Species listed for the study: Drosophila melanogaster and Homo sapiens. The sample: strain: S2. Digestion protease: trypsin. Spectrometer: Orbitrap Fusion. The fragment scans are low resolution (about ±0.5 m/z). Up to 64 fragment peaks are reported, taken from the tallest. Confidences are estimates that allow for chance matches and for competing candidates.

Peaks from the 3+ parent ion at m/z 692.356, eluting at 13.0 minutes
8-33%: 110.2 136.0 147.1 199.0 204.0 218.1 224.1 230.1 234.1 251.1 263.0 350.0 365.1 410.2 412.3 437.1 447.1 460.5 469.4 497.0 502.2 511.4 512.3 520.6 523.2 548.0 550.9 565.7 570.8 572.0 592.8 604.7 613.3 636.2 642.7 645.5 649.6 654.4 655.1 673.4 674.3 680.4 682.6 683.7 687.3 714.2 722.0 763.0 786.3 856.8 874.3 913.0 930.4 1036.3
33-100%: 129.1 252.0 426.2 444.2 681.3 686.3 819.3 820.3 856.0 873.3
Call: GGHLSVYHSTYSITKPEAK
Est. probability: 99%
Modifications: none
Theoretical neutral mass: 2074.0484 Da
Matched intensity: 48%
Backbone bonds with an ion: 11 of 18
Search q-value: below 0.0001
Protein: Splicing factor SRp54 (Srp54, O61646)
Observed mass: 2074.046 Da
Order not shown by the fragments: G1-H3, S5-V6, S9-Y11, T14-K15, P16-E17
Peak annotations: 147.1 y1, 218.1 y2, 444.2 y4, 673.4 y6, 786.3 y7, 873.3 y8, 613.3 y11²⁺, 681.3 y12²⁺, 763.0 y13²⁺, 856.0 y15²⁺, 252.0 b3, 365.1 b4, 714.2 b7, 645.5 b12²⁺, 129.1 y1-H2O, 511.4 b10-H2O²⁺, 592.8 b11-H2O²⁺, 636.2 b12-H2O²⁺, 224.1 a3, 523.2 a6, 426.2 b8²⁺ or y4-H2O, 686.3 precursor-H2O³⁺, 136.0 imm(Y), 874.3 y8 iso1